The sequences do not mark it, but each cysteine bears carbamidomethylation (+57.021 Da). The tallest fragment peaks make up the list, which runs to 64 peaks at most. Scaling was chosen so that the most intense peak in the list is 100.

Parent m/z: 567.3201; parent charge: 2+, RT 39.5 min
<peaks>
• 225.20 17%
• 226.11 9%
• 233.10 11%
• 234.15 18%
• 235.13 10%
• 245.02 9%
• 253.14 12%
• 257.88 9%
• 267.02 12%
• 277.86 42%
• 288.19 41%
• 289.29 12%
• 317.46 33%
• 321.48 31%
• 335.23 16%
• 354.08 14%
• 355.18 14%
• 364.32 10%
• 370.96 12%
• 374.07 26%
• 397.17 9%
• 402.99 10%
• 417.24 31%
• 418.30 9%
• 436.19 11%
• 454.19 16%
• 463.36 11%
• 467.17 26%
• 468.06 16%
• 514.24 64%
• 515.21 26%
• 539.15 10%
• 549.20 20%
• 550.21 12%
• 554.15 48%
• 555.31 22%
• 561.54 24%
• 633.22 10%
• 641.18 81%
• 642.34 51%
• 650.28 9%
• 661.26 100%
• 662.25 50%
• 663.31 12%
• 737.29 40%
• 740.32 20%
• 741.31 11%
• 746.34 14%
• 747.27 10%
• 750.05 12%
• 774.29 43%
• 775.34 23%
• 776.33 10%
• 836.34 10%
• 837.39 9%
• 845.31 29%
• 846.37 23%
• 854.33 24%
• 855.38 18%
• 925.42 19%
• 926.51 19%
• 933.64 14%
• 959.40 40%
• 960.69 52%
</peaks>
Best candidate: LSPVSASFIGR
How sure: 0.98
Other contenders: -
Modifications: none
Elemental formula: C51H84N14O15
Precursor error: +1.4 ppm
Intensity explained: 8%
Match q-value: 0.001
From protein: Uncharacterized protein YizA (yizA, Q7WY73)
Organism: Bacillus subtilis
Observed mass: 1132.626 Da
Order taken from the database: L1-S2, A6-G10
Peak identities:
737.29 → y7
959.40 → b10
933.64 → y9
836.34 → y8
397.17 → b4
650.28 → y6

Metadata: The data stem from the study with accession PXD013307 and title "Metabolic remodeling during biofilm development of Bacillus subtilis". The sample analysed here came from Bacillus subtilis subsp. subtilis NCIB 3610 = ATCC 6051 = DSM 10. Recorded for this sample: strain: NCIB 3610; material: pellicle biofilm cells; time: 32 h. The sample was digested using trypsin. Fragmentation method: HCD. Expect fragment mass errors of up to 0.5 m/z.